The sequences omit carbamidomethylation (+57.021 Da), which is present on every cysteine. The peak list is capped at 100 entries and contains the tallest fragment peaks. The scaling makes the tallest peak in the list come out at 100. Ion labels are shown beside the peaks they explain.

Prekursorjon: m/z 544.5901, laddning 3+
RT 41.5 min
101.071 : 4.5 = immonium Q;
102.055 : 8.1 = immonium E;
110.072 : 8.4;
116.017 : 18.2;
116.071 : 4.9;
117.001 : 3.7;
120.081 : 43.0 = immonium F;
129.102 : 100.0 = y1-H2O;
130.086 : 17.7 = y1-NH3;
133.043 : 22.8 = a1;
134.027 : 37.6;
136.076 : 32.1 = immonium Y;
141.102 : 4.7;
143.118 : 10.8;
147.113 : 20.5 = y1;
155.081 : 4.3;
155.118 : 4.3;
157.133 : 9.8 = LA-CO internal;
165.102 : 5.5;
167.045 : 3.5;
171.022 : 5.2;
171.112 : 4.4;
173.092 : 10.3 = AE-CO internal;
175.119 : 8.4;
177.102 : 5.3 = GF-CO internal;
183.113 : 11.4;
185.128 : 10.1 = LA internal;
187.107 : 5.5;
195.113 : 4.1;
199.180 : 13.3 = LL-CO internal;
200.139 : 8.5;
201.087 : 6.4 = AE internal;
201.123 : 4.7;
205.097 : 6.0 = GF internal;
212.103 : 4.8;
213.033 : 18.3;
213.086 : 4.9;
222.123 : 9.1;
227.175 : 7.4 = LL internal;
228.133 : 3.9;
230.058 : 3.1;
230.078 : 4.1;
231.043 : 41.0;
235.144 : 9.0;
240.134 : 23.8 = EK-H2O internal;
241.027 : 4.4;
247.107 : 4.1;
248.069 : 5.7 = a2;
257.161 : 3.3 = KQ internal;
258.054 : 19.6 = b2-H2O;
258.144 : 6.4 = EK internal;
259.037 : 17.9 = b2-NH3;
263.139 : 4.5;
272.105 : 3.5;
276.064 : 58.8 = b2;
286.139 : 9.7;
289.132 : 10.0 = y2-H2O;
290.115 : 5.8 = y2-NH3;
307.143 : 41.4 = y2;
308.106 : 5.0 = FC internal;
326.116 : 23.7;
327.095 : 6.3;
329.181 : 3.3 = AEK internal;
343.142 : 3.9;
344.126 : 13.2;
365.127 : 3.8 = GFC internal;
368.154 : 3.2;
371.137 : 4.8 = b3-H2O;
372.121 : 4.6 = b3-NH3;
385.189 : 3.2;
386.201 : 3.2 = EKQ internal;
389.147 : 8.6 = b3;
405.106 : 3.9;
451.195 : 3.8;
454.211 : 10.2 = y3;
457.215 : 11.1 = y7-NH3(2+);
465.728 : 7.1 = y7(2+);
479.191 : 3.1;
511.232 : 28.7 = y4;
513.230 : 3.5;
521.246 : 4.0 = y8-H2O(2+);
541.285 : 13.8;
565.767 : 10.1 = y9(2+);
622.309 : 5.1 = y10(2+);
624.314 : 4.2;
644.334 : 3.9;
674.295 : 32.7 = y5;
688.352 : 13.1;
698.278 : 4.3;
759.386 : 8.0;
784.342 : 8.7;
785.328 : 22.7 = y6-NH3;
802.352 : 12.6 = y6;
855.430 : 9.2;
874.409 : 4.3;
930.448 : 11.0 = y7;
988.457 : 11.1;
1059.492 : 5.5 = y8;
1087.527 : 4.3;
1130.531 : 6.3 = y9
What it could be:
1. CN[Deamidated]LLAEKQYGFCK (prob. 0.99)
Mods: deamidation on N2 | Calculated mass: 1630.7484 Da | Backbone bonds with an ion: 11 of 12 | Source protein: Alpha-2-HS-glycoprotein (AHSG, P02765) | Position in protein: 219-231 | Protein's organism: Homo sapiens | Measured neutral mass: 1630.748 Da | Order not fixed by the main ion series: C1-N2

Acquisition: The biological material was derived from Homo sapiens. Sample conditions: strain: HUVEC (primary human umbilical vein endothelial cells); material: cell culture supernatant (secretome); treatment: interleukin-1 beta; method: shotgun LC-MS/MS, Q Exactive. The proteins had been digested by trypsin. Precursors were fragmented using HCD.